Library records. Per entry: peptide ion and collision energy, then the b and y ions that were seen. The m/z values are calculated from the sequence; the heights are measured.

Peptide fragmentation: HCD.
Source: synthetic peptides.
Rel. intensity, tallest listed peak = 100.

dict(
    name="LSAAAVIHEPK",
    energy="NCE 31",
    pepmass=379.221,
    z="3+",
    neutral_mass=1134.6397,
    data=[
    (147.113,38,"y1"),
    (201.123,35,"b2"),
    (244.166,100,"y2"),
    (255.637,8,"y4^2"),
    (312.179,11,"y5^2"),
    (361.713,27,"y6^2"),
    (373.208,22,"y3"),
    (397.232,42,"y7^2"),
    (414.235,3,"b5"),
    (432.751,52,"y8^2"),
    (468.269,22,"y9^2"),
    (510.267,66,"y4"),
    (511.785,19,"y10^2"),
    (623.351,93,"y5"),
    (722.420,66,"y6"),
    (793.457,61,"y7"),
    (864.494,45,"y8")
]
)

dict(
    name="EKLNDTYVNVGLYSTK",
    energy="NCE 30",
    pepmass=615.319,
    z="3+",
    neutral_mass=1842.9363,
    data=[
    (147.113,5,"y1"),
    (248.160,7,"y2"),
    (258.145,3,"b2"),
    (335.193,14,"y3"),
    (351.177,1,"b6^2"),
    (371.229,2,"b3"),
    (384.219,4,"y7^2"),
    (432.709,1,"b7^2"),
    (441.240,2,"y8^2"),
    (485.272,1,"b4"),
    (498.256,22,"y4"),
    (539.264,2,"b9^2"),
    (588.798,2,"b10^2"),
    (600.299,5,"b5"),
    (611.340,12,"y5"),
    (617.309,1,"b11^2"),
    (668.361,100,"y6"),
    (701.346,11,"b6"),
    (755.383,1,"b13^2"),
    (767.430,24,"y7"),
    (864.410,33,"b7"),
    (881.473,49,"y8"),
    (963.478,14,"b8"),
    (980.541,10,"y9"),
    (1077.521,15,"b9"),
    (1233.611,1,"b11")
]
)

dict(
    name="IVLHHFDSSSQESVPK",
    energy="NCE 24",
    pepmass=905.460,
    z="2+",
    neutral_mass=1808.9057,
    data=[
    (147.113,3,"y1"),
    (213.160,5,"b2"),
    (244.166,100,"y2"),
    (343.234,6,"y3"),
    (430.266,11,"y4"),
    (463.303,25,"b4"),
    (600.362,18,"b5"),
    (674.312,15,"y12^2"),
    (690.831,12,"b12^2"),
    (734.347,25,"b13^2"),
    (742.842,41,"y13^2"),
    (747.430,6,"b6"),
    (774.399,4,"y7"),
    (783.881,12,"b14^2"),
    (799.384,39,"y14^2"),
    (832.407,5,"b15^2"),
    (862.457,14,"b7"),
    (948.463,11,"y9"),
    (1063.490,7,"y10"),
    (1210.559,26,"y11"),
    (1347.618,30,"y12"),
    (1380.654,7,"b12"),
    (1484.676,5,"y13"),
    (1566.755,64,"b14")
]
)

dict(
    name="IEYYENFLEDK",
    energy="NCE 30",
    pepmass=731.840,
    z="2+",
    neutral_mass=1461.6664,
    data=[
    (147.113,15,"y1"),
    (243.134,100,"b2"),
    (262.140,13,"y2"),
    (326.171,2,"y5^2"),
    (391.182,11,"y3"),
    (406.197,15,"b3"),
    (504.266,15,"y4"),
    (569.261,3,"b4"),
    (610.777,3,"y9^2"),
    (651.335,11,"y5"),
    (765.378,20,"y6"),
    (894.420,31,"y7"),
    (1057.484,28,"y8"),
    (1220.547,48,"y9"),
    (1349.590,9,"y10")
]
)

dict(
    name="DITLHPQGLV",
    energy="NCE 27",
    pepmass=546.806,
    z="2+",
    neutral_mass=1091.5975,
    data=[
    (118.086,31,"y1"),
    (229.118,30,"b2"),
    (231.170,6,"y2"),
    (288.192,2,"y3"),
    (330.166,7,"b3"),
    (431.725,7,"b8^2"),
    (488.267,9,"b9^2"),
    (513.303,29,"y5"),
    (580.309,20,"b5"),
    (650.362,11,"y6"),
    (763.446,11,"y7"),
    (805.420,11,"b7"),
    (862.442,59,"b8"),
    (864.494,100,"y8"),
    (975.526,57,"b9")
]
)

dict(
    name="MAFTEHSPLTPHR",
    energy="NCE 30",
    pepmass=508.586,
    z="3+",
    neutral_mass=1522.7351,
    data=[
    (175.119,36,"y1"),
    (203.085,37,"b2"),
    (205.119,6,"y3^2"),
    (350.153,4,"b3"),
    (360.711,12,"y6^2"),
    (409.231,62,"y3"),
    (472.757,30,"y8^2"),
    (510.278,28,"y4"),
    (537.278,7,"y9^2"),
    (587.802,28,"y10^2"),
    (623.362,12,"y5"),
    (661.336,100,"y11^2"),
    (696.855,100,"y12^2"),
    (720.415,97,"y6"),
    (807.447,55,"y7"),
    (944.506,15,"y8")
]
)

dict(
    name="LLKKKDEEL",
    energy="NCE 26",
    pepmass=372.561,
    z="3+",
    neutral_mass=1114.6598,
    data=[
    (132.102,51,"y1"),
    (227.175,9,"b2"),
    (428.269,8,"b7^2"),
    (445.253,22,"y7^2"),
    (492.790,100,"b8^2"),
    (501.795,65,"y8^2"),
    (633.309,6,"y5"),
    (761.404,8,"y6")
]
)

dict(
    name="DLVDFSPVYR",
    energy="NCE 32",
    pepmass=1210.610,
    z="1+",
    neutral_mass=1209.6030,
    data=[
    (175.119,18,"y1"),
    (229.118,5,"b2"),
    (328.187,3,"b3"),
    (338.182,4,"y2"),
    (443.214,7,"b4"),
    (534.303,13,"y4"),
    (590.282,3,"b5"),
    (621.336,6,"y5"),
    (677.314,3,"b6"),
    (768.404,100,"y6"),
    (774.367,2,"b7"),
    (873.435,2,"b8"),
    (883.431,2,"y7"),
    (1095.583,41,"y9")
]
)

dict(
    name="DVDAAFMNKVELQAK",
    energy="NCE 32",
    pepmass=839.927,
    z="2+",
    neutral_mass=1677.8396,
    data=[
    (147.113,24,"y1"),
    (215.103,51,"b2"),
    (218.150,46,"y2"),
    (330.130,100,"b3"),
    (346.208,16,"y3"),
    (401.167,59,"b4"),
    (459.293,27,"y4"),
    (465.274,3,"y8^2"),
    (472.204,47,"b5"),
    (530.795,6,"y9^2"),
    (588.335,27,"y5"),
    (604.329,22,"y10^2"),
    (619.272,18,"b6"),
    (639.847,14,"y11^2"),
    (675.366,20,"y12^2"),
    (687.404,26,"y6"),
    (731.356,1,"b13^2"),
    (732.879,19,"y13^2"),
    (750.313,5,"b7"),
    (782.414,5,"y14^2"),
    (815.499,14,"y7"),
    (864.356,1,"b8"),
    (929.541,28,"y8"),
    (992.451,3,"b9"),
    (1060.582,40,"y9"),
    (1091.519,9,"b10"),
    (1207.650,38,"y10"),
    (1220.562,18,"b11"),
    (1278.688,17,"y11"),
    (1333.646,6,"b12"),
    (1349.725,4,"y12"),
    (1461.704,2,"b13"),
    (1464.752,6,"y13")
]
)